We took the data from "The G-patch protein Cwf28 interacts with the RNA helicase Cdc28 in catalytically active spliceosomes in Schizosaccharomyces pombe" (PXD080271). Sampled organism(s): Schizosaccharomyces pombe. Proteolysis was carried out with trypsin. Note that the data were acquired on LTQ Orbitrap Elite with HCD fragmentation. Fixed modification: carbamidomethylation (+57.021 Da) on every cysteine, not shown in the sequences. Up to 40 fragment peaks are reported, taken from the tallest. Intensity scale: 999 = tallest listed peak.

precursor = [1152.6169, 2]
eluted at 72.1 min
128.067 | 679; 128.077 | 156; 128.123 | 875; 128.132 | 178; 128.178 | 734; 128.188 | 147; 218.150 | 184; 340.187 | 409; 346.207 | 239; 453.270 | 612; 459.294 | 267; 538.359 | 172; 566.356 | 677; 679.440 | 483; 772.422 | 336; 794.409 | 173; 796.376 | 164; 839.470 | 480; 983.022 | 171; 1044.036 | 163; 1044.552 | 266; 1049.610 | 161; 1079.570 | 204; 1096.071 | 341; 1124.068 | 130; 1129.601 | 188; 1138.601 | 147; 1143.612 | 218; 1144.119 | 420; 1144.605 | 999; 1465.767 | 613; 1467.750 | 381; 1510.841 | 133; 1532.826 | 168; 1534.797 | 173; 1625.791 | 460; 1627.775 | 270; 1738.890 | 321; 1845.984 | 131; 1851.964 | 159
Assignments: 218.150 y(2) +AK; 346.207 y(3) +Q; 459.294 y(4) +L; 794.409 y(7) +PSE[+21.9819]; 1465.767 y(13); 1625.791 y(14) +C; 1738.890 y(15) +L; 1851.964 y(16) +I; 983.022 y(17)(2+) +I; 1096.071 y(19)(2+) +PE; 340.187 b(3) +IPE; 453.270 b(4) +I; 566.356 b(5) +I; 679.440 b(6) +L; 839.470 b(7) +C; 1049.610 b(9) +PI; 1510.841 b(13); 538.359 a(5); 1143.612 precursor-H2O(2+); 1144.119 precursor-NH3(2+)
Peptide call: IPEIILCPIYANLPSELQAK and a sodium ion in place of a proton (+21.982 Da), position not fixed by the fragments (90%)
Organism: Schizosaccharomyces pombe
Neutral mass: 2303.219 Da